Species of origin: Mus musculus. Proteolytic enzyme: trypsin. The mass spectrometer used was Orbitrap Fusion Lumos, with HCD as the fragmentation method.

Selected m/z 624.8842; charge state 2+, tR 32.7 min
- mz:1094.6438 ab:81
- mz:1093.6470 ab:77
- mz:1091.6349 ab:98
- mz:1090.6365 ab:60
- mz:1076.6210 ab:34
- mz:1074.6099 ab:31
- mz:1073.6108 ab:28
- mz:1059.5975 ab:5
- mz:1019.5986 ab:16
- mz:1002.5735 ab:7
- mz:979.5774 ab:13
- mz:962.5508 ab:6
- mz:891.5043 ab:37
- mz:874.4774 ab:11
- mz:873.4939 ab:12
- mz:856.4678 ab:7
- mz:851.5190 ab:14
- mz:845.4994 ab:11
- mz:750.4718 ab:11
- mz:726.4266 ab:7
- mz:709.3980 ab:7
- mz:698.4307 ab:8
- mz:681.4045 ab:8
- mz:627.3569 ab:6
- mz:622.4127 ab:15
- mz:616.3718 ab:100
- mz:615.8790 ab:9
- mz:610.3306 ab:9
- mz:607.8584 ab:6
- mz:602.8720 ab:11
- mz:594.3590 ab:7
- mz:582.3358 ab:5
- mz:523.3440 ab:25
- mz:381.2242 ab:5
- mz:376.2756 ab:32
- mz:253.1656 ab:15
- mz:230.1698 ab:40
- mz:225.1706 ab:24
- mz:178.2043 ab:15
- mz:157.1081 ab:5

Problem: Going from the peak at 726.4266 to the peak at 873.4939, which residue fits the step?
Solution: A residue mass of 147.0684, that of phenylalanine (F), matches the observed gap of 147.0673.

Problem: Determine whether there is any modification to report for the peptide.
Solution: Yes, this peptide has a TMT 6/10/11-plex tag on K8.

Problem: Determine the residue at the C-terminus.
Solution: Lysine, symbol K.

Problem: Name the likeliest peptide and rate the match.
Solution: RLQTQVFK[TMT6plex] (secure)

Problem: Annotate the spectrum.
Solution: 230.1698 tag ion | 253.1656 b2-NH3 | 376.2756 y1 | 381.2242 b3-NH3 | 523.3440 y2 | 610.3306 b5-NH3 | 615.8790 precursor-H2O++ | 616.3718 precursor-NH3++ | 622.4127 y3 | 627.3569 b5 | 698.4307 a6 | 709.3980 b6-NH3 | 726.4266 b6 | 750.4718 y4 | 845.4994 a7 | 851.5190 y5 | 856.4678 b7-NH3 | 873.4939 b7 | 962.5508 y6-NH3 | 979.5774 y6

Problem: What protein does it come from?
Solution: Small ribosomal subunit protein uS4 (Rps9, Q6ZWN5), residues 109 to 116.

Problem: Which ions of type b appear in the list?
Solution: b5, b6 and b7.